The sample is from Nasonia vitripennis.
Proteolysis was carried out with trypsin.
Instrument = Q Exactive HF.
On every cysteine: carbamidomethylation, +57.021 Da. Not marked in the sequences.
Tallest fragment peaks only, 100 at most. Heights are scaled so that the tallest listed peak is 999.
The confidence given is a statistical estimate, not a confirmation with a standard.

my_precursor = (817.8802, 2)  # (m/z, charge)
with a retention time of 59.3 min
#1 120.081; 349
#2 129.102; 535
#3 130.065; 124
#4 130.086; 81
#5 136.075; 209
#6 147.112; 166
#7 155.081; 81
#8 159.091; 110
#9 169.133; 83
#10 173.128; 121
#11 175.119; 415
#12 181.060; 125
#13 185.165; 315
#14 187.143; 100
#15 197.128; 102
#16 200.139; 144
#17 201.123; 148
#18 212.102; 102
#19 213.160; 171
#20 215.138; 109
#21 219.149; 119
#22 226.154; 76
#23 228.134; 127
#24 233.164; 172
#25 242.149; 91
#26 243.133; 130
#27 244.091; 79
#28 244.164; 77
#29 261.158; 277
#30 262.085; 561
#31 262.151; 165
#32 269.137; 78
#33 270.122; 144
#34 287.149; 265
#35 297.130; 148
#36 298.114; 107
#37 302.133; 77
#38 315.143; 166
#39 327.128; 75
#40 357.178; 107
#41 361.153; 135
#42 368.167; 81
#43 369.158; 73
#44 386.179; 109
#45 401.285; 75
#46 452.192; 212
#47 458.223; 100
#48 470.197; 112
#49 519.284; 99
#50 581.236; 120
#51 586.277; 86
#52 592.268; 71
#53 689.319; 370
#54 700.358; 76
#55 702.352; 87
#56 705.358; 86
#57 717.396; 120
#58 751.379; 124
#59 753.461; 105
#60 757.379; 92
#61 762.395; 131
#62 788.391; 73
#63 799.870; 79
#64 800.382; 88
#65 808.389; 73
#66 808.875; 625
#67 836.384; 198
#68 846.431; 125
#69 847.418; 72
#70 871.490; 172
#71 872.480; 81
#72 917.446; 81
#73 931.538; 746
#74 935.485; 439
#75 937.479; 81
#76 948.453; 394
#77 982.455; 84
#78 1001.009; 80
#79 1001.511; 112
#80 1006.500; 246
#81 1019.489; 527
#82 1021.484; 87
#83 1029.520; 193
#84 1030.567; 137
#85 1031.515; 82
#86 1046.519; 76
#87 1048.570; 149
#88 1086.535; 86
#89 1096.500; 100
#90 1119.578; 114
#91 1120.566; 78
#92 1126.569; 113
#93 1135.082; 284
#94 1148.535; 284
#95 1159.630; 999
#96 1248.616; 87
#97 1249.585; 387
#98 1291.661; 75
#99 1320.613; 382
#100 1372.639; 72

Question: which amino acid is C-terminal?
R, arginine.

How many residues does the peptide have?
A total of 15 residues.

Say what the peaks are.
imm W = 159.09, y1 = 175.12, int. EGG = 244.09, a2 = 287.15, b2-H2O = 297.13, b2-NH3 = 298.11, int. ATE = 302.13, b2 = 315.14, int. WSS = 361.15, b3-H2O = 368.17, b3-NH3 = 369.16, b3 = 386.18, b4-NH3 = 470.20, y5 = 519.28, y6 = 705.36, y7 = 762.40, precursor-H2O 2+ = 808.88, y9 = 948.45, y10 = 1019.49, y11 = 1148.54, y12 = 1249.59, y13 = 1320.61

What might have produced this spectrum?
{"QWATEAEGGWSSVAR": 0.99}

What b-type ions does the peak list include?
b2 and b3.

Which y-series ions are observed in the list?
y1, y5, y6, y7, y9, y10, y11, y12 and y13.

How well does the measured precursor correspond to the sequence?
Calculation gives m/z 817.8815, hence an error of -1.6 ppm.

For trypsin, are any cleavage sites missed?
No missed sites.